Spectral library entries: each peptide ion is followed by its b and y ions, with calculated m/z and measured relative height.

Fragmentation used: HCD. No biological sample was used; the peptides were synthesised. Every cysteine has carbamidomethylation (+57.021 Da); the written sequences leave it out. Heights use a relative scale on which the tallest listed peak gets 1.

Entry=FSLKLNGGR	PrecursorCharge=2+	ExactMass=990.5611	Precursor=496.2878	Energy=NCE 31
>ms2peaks
175.119	0.06 y1
235.108	0.21 b2
289.162	0.09 y3
322.696	0.30 y6^2
348.192	0.02 b3
379.238	0.35 y7^2
403.205	0.38 y4
422.754	0.47 y8^2
476.287	0.03 b4
516.289	1.00 y5
589.371	0.07 b5
644.384	0.59 y6
703.414	0.02 b6
757.468	0.28 y7
844.500	0.12 y8

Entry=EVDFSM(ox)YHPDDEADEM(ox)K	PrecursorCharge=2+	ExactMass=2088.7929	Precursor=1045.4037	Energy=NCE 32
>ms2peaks
147.113	0.15 y1
229.118	0.08 b2
294.148	0.44 y2
344.145	0.19 b3
423.191	0.19 y3
491.214	0.04 b4
538.218	0.11 y4
601.735	0.04 y10^2
609.255	0.10 y5
683.267	0.02 y11^2
725.281	0.16 b6
738.297	0.16 y6
756.784	0.04 y12^2
800.301	0.08 y13^2
853.324	0.14 y7
873.835	0.18 y14^2
888.344	0.09 b7
931.348	0.10 y15^2
968.351	0.04 y8
1025.403	0.41 b8
1065.404	1.00 y9
1202.463	0.19 y10
1352.510	0.04 b11
1365.526	0.08 y11

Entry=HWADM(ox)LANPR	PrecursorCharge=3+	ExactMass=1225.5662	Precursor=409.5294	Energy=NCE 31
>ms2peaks
175.119	0.53 y1
255.608	0.05 b4^2
272.172	0.40 y2
324.146	0.31 b2
329.126	0.16 b5^2
386.215	0.58 y3
395.183	0.09 b3
457.252	1.00 y4
510.210	0.74 b4
570.336	0.39 y5
657.245	0.44 b5
770.329	0.13 b6

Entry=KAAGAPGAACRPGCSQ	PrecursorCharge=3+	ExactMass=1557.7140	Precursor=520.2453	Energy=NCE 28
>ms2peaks
147.076	0.27 y1
200.139	0.02 b2
234.108	0.28 y2
248.648	0.01 b6^2
271.176	0.01 b3
277.158	0.04 b7^2
312.677	0.14 b8^2
328.198	0.01 b4
348.195	0.08 b9^2
394.139	0.03 y3
399.235	0.21 b5
428.211	0.01 b10^2
432.676	0.05 y7^2
451.161	0.01 y4
468.195	0.07 y8^2
496.288	0.01 b6
503.713	0.02 y9^2
506.261	1.00 b11^2
548.213	0.49 y5
553.309	0.26 b7
554.788	0.01 b12^2
580.750	0.06 y11^2
583.298	0.10 b13^2
624.346	0.39 b8
663.314	0.62 b14^2
680.298	0.01 y14^2
695.383	0.11 b9
704.314	0.11 y6
706.830	0.58 b15^2
855.414	0.01 b10
864.345	0.23 y7
935.382	0.10 y8
1006.419	0.01 y9
1063.441	0.01 y10

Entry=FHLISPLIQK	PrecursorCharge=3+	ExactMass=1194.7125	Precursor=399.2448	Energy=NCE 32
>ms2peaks
147.113	0.30 y1
275.171	0.22 y2
285.135	1.00 b2
299.671	0.05 b5^2
299.700	0.22 y5^2
348.197	0.04 b6^2
388.255	0.44 y3
398.219	0.78 b3
501.340	0.30 y4
511.303	0.10 b4
598.335	0.17 b5
598.392	0.09 y5

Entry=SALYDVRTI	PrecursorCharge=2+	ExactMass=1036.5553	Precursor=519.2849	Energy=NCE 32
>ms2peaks
132.102	0.01 y1
159.076	0.31 b2
233.150	0.02 y2
272.160	0.18 b3
383.708	0.02 y6^2
389.251	0.07 y3
440.250	0.01 y7^2
488.319	0.85 y4
603.346	0.76 y5
766.409	1.00 y6
805.420	0.01 b7
879.493	0.37 y7
950.531	0.02 y8

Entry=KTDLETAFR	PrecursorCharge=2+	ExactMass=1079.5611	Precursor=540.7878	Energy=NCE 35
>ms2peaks
175.119	0.15 y1
230.150	0.07 b2
312.161	0.01 y5^2
322.187	0.03 y2
345.177	0.08 b3
393.224	0.06 y3
458.261	0.02 b4
494.272	0.29 y4
587.304	0.02 b5
623.315	0.30 y5
736.399	0.48 y6
759.388	0.02 b7
851.426	0.76 y7
906.457	0.01 b8
952.473	1.00 y8

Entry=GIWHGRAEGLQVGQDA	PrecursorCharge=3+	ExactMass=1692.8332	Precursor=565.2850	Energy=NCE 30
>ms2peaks
171.113	0.02 b2
205.082	0.29 y2
333.140	0.02 y3
357.192	0.01 b3
390.162	0.02 y4
454.230	0.02 b8^2
482.741	0.04 b9^2
489.230	0.01 y5
494.251	0.03 b4
539.283	0.15 b10^2
551.273	0.01 b5
603.312	1.00 b11^2
652.847	0.30 b12^2
681.357	0.22 b13^2
707.374	0.05 b6
745.387	0.11 b14^2
778.411	0.01 b7
802.900	0.08 b15^2
907.453	0.02 b8
964.475	0.01 b9
1077.559	0.06 b10
1205.617	0.04 b11
1361.707	0.01 b13

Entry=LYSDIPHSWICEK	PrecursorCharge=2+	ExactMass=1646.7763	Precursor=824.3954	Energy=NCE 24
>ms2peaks
147.113	0.03 y1
276.155	0.03 y2
277.155	0.12 b2
364.187	0.03 b3
436.186	0.08 y3
479.214	0.31 b4
480.224	0.06 y7^2
528.750	0.12 y8^2
549.270	0.04 y4
585.292	0.06 y9^2
592.298	0.17 b5
642.806	0.03 y10^2
686.322	0.26 y11^2
686.821	0.10 b11^2
689.350	0.01 b6
735.349	0.05 y5
767.853	0.09 y12^2
822.381	0.10 y6
826.409	0.04 b7
913.441	0.02 b8
959.440	0.06 y7
1056.493	1.00 y8
1099.521	0.03 b9
1169.577	0.05 y9
1212.605	0.06 b10
1284.604	0.03 y10
1371.636	0.13 y11
1372.635	0.10 b11
1501.678	0.03 b12
1534.699	0.01 y12